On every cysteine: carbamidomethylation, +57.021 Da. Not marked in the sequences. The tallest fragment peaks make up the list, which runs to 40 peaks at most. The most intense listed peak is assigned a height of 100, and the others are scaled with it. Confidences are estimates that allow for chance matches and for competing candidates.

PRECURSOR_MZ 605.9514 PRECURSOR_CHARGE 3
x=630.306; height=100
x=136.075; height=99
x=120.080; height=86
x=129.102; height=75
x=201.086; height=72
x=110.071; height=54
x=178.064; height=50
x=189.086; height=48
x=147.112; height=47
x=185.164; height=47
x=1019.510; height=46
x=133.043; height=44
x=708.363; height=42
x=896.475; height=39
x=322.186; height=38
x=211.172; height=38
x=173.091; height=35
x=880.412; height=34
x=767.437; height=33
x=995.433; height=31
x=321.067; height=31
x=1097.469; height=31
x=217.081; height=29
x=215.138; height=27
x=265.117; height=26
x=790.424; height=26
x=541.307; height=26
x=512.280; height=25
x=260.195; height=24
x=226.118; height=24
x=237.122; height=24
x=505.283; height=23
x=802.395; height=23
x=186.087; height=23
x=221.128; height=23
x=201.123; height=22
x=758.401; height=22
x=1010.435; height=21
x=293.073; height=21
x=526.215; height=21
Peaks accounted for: y1 +K = 147.112, y5 = 630.306, y6 +K = 758.401, y8 +FN = 1019.510, b2 +CC = 321.067, y1-H2O = 129.102, a1 = 133.043, a2 = 293.073, imm. F = 120.080, imm. Y = 136.075
Call: CCLTYVFNKPQEEK
Probability: 0.90
Mods: only the fixed ones; Molecular formula: C79H122N20O25S2; Precursor mass error: -0.4 ppm; Cleavages seen: 5 of 13; Protein: Ubiquitin-ribosomal protein eS31 fusion protein (LOC116302103, A0A6P8IJS6); Residues: 144-157; Neutral mass: 1814.832 Da; Order not fixed by the main ion series: L3-V6, F7-N8, P10-E13

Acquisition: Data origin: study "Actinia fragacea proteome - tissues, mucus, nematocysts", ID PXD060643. The sample comes from Actinia fragacea. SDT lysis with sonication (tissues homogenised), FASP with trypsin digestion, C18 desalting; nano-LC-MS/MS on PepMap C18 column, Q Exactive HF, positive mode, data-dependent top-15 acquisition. Recorded for this sample: extract: SDT buffer protein extract, trypsin digest. Peptides were generated by digestion with trypsin. What were the spectra measured on? Q Exactive HF.